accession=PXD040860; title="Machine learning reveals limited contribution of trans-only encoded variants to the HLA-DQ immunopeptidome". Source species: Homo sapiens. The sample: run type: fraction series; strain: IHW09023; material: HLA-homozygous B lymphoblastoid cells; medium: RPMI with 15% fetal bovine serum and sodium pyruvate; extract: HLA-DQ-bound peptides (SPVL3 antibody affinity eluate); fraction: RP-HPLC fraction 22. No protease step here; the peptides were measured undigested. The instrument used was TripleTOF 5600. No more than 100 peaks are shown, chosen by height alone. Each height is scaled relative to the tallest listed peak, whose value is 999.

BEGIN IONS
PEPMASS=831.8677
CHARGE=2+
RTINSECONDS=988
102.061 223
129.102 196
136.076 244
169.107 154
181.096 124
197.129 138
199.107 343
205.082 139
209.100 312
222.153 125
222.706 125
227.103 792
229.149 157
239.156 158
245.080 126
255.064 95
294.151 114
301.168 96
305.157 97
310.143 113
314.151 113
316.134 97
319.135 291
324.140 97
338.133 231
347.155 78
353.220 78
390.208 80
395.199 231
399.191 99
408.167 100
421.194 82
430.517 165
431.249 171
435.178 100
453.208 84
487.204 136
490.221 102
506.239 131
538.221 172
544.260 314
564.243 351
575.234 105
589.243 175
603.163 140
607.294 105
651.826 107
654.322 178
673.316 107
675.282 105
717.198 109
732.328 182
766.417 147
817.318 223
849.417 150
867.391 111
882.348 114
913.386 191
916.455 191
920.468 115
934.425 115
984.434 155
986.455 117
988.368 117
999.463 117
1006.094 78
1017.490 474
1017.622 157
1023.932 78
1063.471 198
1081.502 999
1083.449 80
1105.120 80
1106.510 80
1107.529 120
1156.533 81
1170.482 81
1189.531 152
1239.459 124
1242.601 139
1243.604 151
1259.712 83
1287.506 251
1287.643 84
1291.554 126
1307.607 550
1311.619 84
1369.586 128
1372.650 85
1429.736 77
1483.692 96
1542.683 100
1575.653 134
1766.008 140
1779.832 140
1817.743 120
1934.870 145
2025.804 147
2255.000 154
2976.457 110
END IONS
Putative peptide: EPEPEPAFIDEDKM[+15.9949]
Estimated confidence: 0.99
Mass error: +4.7 ppm
Explained intensity: 40%
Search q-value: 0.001
Source protein: Signal transducing adapter molecule 1 (STAM, Q92783)
Taxon: Homo sapiens
Order not shown by the fragments: E1-P2, F8-D10, E11-D12, K13-M14
Peak assignments: 199.107 -> a2; 209.100 -> b2-18; 227.103 -> b2; 294.151 -> y2; 338.133 -> b3-18; 395.199 -> int. PEPA; 435.178 -> b4-18; 453.208 -> b4; 538.221 -> y4; 564.243 -> b5-18; 589.243 -> y5-64; 654.322 -> y11^2; 673.316 -> int. PAFIDE; 732.328 -> b7-18; 913.386 -> y7; 984.434 -> y8; 1017.490 -> y9-64; 1063.471 -> y9-18; 1081.502 -> y9; 1107.529 -> b10-18; 1243.604 -> y11-64; 1307.607 -> y11; 1369.586 -> b12; 1372.650 -> y12-64